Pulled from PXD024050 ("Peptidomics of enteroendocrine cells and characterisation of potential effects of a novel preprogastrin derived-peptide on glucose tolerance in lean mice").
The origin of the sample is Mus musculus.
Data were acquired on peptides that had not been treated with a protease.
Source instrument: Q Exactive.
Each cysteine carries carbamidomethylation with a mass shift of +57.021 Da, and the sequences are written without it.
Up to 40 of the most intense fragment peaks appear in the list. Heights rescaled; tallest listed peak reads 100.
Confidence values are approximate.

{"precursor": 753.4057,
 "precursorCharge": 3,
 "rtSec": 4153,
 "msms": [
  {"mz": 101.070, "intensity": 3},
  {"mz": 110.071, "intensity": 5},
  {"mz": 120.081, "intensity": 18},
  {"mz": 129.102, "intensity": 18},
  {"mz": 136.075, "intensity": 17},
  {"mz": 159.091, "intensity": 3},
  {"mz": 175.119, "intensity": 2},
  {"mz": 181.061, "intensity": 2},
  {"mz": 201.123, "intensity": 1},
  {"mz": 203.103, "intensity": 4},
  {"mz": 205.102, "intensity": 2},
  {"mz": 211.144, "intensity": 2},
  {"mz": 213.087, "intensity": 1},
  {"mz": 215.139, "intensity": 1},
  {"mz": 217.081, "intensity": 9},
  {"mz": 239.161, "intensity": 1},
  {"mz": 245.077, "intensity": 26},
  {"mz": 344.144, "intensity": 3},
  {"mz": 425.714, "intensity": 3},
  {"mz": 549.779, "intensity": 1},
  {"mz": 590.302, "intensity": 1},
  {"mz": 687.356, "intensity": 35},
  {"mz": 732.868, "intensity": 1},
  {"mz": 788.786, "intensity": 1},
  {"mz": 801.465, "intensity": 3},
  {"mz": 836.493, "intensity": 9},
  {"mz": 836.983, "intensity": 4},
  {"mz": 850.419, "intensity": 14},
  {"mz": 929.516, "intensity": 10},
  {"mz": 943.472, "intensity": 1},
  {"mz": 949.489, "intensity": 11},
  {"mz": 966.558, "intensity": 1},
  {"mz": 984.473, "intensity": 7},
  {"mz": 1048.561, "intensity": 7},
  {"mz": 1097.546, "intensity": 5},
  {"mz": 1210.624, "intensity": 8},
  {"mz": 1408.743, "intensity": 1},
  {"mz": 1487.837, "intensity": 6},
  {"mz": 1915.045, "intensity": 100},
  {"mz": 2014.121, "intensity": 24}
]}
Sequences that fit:
  DEVGGEALGRLLVVYPWTQR: very high
PTMs: none
Share of listed intensity explained: 81%
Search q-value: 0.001
Observed mass: 2257.195 Da
Order not fixed by the main ion series: D1-E2, G5-E6, A7-L8, G9-R10, W17-Q19
Peak assignments: 101.070 -> immonium Q; 136.075 -> immonium Y; 159.091 -> immonium W; 175.119 -> y1; 217.081 -> a2; 245.077 -> b2; 344.144 -> b3; 425.714 -> y6++; 590.302 -> y4; 687.356 -> y5; 836.493 -> y14++; 850.419 -> y6; 929.516 -> y16++; 949.489 -> y7; 984.473 -> b10; 1048.561 -> y8; 1097.546 -> b11; 1210.624 -> b12; 1487.837 -> y12; 1915.045 -> y17; 2014.121 -> y18